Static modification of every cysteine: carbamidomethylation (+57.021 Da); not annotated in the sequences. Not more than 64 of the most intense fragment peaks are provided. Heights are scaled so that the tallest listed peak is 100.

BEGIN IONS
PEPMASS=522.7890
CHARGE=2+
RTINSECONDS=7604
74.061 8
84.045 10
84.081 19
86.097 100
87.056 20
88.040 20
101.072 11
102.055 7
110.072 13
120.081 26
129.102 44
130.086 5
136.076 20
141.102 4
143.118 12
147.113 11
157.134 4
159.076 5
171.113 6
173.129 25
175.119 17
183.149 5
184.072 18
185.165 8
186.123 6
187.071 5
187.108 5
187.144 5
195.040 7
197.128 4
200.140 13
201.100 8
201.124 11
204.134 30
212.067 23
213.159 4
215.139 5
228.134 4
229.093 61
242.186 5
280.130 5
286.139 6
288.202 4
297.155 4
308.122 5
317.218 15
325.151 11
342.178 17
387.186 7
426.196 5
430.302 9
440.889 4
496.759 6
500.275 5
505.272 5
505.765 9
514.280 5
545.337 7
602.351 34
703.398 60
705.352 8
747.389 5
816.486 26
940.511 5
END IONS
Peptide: NNLTGDLLGK (prob. 99%)
Modifications: none
Monoisotopic mass: 1043.5611 Da
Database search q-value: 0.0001
Interpreted peaks:
ion	m/z
imm T	74.061
imm K-NH3	84.081
imm L/I	86.097
a1	87.056
imm D	88.040
y1-H2O	129.102
y1-NH3	130.086
int. LG-CO	143.118
y1	147.113
int. TG	159.076
int. LG	171.113
y2-H2O	186.123
y2-NH3	187.108
int. LT-CO	187.144
int. LT-H2O	197.128
int. NL-CO	200.140
a2	201.100
y2	204.134
b2-NH3	212.067
int. LT	215.139
int. NL	228.134
b2	229.093
int. GDL	286.139
y3	317.218
b3-NH3	325.151
b3	342.178
int. LTGD	387.186
b4-NH3	426.196
y4	430.302
precursor-NH3++	514.280
y6	602.351
y7	703.398
y8	816.486

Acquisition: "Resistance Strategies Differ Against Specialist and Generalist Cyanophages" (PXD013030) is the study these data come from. Digested with trypsin. The mass spectrometer used was Q Exactive, with HCD as the fragmentation method.